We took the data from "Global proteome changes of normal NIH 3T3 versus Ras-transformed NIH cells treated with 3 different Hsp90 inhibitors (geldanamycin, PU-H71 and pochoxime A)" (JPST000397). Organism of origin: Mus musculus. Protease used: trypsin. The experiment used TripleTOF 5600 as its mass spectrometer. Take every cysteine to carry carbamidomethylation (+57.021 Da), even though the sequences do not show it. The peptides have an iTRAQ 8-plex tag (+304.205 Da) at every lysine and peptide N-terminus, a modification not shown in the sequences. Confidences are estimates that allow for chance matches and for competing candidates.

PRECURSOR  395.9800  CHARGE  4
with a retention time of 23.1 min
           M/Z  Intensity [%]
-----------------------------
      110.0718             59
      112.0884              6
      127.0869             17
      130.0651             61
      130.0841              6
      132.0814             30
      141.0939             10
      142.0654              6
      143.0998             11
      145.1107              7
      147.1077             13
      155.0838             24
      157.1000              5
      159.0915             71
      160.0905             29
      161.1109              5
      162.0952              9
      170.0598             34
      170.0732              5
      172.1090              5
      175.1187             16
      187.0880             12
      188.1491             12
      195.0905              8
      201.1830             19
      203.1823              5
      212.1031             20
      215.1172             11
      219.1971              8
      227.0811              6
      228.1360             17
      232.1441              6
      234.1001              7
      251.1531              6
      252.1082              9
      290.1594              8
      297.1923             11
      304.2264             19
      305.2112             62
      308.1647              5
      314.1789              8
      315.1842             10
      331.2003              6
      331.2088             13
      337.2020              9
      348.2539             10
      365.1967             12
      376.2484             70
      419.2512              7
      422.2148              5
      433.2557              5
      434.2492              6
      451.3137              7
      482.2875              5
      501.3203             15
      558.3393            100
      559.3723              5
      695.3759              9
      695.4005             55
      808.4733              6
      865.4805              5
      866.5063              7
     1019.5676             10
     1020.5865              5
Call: AWGPGLHGGIVGR (99%)
PTMs: only the fixed ones
Calculated monoisotopic mass: 1579.8890 Da
Precursor error: +1.2 ppm
Bonds covered: 10 of 12
Protein's organism: Mus musculus
Peaks accounted for:
  558.3393 y6
  159.0915 imm W
  376.2484 b1
  305.2112 whole tag
  110.0718 imm H
  695.4005 y7
  212.1031 internal GPG
  228.1360 internal GGI
  175.1187 y1
  501.3203 y5
  331.2088 y3
  365.1967 internal GLHG
  215.1172 y2-NH3
  348.2539 a1
  1019.5676 y11
  252.1082 internal HGG
  314.1789 y3-NH3
  251.1531 internal LH
  808.4733 y8
  232.1441 y2
  112.0884 imm R-NH3
  433.2557 y9++